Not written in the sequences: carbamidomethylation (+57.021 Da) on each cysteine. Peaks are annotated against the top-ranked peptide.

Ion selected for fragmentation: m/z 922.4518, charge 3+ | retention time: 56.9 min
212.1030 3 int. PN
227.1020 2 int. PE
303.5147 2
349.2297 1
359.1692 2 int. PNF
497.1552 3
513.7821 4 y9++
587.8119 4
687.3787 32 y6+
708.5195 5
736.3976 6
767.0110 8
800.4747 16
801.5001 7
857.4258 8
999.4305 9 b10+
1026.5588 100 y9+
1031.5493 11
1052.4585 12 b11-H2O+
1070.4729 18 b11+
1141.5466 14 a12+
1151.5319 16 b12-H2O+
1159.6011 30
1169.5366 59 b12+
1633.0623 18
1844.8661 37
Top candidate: EVVSTSGHSDAVPDPNFPELPLSTNR
How sure: toss-up, 60%
Neutral mass: 2764.334 Da

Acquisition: Origin (species): Chlamydomonas reinhardtii. Sample details: material: cells, membrane-enriched pellet; treatment: control (UV-B blocked); time: 16 h; medium: High Salt Medium. Digestion of the proteins employed trypsin. Analysis was carried out on Q Exactive HF.